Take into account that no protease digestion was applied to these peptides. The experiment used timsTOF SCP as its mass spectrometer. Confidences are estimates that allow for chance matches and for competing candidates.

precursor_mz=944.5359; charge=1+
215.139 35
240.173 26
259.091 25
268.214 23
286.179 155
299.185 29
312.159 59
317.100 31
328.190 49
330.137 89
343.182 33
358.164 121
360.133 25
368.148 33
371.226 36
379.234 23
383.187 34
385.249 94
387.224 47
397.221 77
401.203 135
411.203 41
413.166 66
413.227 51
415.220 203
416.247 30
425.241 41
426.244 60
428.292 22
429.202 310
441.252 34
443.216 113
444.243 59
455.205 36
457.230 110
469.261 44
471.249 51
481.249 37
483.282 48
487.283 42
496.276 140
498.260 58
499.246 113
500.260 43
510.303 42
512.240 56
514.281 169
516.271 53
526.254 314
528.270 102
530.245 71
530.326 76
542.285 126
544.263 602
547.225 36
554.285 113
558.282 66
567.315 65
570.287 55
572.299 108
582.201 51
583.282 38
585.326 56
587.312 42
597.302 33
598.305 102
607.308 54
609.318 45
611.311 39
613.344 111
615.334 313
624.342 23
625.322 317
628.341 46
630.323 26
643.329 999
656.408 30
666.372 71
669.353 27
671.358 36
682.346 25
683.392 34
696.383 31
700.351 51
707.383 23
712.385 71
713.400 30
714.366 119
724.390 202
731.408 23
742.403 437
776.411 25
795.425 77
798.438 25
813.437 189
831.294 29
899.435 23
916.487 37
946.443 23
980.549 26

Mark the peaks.
215.139,b2
259.091,int. EE
286.179,b3
328.190,int. EVV
358.164,int. EEV
387.224,a4
415.220,b4
429.202,int. AEEV
443.216,int. LAEE
457.230,int. EEVV
516.271,a5
526.254,b5-H2O
530.326,y5
544.263,b5
615.334,a6
625.322,b6-H2O
643.329,b6
712.385,y7-H2O
713.400,y7-H2O 13C
724.390,b7-H2O
742.403,b7
795.425,b8-H2O
813.437,b8

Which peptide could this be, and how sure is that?
TLAEEVVAL (0.99)

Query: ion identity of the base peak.
The peak at m/z 643.329 is b6: the first 6 residues (TLAEEV), charge 1+.